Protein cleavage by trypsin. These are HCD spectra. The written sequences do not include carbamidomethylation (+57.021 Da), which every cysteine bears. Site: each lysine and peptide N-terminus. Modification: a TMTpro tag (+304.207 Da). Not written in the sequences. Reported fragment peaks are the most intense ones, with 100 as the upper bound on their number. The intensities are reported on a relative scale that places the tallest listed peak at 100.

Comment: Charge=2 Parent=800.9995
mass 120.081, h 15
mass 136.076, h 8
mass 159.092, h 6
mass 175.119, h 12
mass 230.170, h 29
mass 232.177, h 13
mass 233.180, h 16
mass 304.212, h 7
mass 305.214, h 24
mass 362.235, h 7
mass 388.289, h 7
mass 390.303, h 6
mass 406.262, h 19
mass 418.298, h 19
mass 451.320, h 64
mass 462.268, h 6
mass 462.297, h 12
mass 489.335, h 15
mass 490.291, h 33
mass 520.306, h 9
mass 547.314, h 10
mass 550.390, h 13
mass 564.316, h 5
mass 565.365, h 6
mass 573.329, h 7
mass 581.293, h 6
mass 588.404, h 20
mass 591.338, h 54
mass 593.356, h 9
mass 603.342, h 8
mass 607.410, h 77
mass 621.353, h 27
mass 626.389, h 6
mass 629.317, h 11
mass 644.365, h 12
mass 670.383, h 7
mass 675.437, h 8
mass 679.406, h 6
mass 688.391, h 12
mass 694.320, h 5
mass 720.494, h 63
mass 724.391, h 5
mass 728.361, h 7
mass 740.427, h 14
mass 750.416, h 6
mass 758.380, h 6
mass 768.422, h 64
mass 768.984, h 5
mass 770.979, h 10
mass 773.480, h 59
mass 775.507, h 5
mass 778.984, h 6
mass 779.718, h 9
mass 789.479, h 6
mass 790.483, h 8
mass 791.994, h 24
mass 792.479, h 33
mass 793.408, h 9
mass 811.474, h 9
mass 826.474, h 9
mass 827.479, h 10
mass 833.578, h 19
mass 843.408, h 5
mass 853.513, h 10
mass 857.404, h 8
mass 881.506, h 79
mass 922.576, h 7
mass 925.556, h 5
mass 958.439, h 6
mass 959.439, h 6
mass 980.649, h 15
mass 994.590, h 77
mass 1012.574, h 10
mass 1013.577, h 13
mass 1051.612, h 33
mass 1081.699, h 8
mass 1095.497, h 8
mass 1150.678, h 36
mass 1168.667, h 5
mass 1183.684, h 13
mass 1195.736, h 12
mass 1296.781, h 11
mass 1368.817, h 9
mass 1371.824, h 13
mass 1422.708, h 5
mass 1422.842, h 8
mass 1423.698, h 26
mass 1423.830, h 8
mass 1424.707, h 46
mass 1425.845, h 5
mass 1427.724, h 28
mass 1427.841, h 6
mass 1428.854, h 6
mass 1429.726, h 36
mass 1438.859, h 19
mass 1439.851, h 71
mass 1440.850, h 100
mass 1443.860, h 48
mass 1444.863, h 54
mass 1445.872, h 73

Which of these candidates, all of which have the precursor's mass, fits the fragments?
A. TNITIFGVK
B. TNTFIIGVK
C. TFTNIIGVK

B
Ion types: b and y; matched: 10 for A, 16 for B and 12 for C.

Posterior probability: 0.99
Annotated peaks: immonium F (120.081); whole tag (305.214); b1 (406.262); y1 (451.320); b2 (520.306); y2 (550.390); a3 (593.356); b3-H2O (603.342); y3 (607.410); b3 (621.353); y4 (720.494); a4 (740.427); b4-H2O (750.416); b4 (768.422); precursor-H2O²⁺ (791.994); precursor-NH3²⁺ (792.479); y5 (833.578); a5 (853.513); b5 (881.506); y6 (980.649); b6 (994.590); b7 (1051.612); y7 (1081.699); b8 (1150.678); y8 (1195.736)